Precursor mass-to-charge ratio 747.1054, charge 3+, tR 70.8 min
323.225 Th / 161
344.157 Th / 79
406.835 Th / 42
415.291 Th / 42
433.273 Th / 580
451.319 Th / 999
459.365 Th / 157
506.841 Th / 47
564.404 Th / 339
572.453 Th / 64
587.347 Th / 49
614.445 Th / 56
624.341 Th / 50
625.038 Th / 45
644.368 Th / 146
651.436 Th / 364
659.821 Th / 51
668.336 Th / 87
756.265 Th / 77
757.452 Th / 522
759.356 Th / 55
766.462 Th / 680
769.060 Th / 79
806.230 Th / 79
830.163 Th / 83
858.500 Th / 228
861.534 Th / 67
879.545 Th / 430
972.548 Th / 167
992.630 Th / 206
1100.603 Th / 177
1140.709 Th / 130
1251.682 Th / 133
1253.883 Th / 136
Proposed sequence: (+304.21)-QPGGITNQFLLDSLK(+304.21) [99%]
Elemental formula: C89[13C]14H169N21[15N]4O29
Error: +3.3 ppm
Explained intensity: 76%
Backbone bonds with an ion: 13 of 14
Species: Homo sapiens
Neutral mass: 2238.294 Da
Stretches of unproven order: P2-G3
Annotated peaks:
int(TNQ): 344.157
b1: 433.273
y1: 451.319
y2: 564.404
b3: 587.347
b4: 644.368
y3: 651.436
b5: 757.452
y4: 766.462
b6: 858.500
y5-18: 861.534
y5: 879.545
b7: 972.548
y6: 992.630
b8: 1100.603

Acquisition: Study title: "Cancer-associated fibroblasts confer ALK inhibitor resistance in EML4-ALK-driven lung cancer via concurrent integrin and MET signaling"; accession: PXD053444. Species of origin: Homo sapiens. Recorded for this sample: run type: fraction series; extract: whole proteome (no phospho-enrichment); tmt channels: vehicle (DMSO) or ALK inhibitor (AL1), monoculture or coculture with fibroblasts, 4 replicates each; fraction: 21. Digestion enzyme: trypsin. Acquired on Q Exactive.